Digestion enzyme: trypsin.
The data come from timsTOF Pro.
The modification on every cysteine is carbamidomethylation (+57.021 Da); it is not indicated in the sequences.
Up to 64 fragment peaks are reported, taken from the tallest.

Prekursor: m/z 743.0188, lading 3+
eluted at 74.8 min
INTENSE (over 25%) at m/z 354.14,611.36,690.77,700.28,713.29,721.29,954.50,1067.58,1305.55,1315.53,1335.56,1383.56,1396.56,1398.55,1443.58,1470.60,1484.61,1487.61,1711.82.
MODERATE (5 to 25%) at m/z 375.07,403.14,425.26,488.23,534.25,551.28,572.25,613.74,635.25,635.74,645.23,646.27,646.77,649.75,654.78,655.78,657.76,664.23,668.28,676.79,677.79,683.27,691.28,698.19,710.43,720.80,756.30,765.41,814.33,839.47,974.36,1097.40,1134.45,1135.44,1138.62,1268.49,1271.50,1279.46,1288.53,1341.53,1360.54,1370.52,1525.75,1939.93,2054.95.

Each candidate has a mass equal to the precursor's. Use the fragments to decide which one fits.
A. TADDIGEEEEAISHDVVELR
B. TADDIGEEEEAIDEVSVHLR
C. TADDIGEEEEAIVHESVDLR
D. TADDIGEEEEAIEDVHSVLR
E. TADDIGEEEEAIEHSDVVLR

B
Count the b and y ions that match: 8 for A, 12 for B, 8 for C, 10 for D and 8 for E.

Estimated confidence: firm
Matched peaks: y8 (954.50), y5 (611.36), y9 (1067.58), y15 (1711.82), y18 (2054.95), b4 (403.14), y6 (710.43), y7 (839.47), y3 (425.26), y10 (1138.62), y17 (1939.93), y13 (1525.75)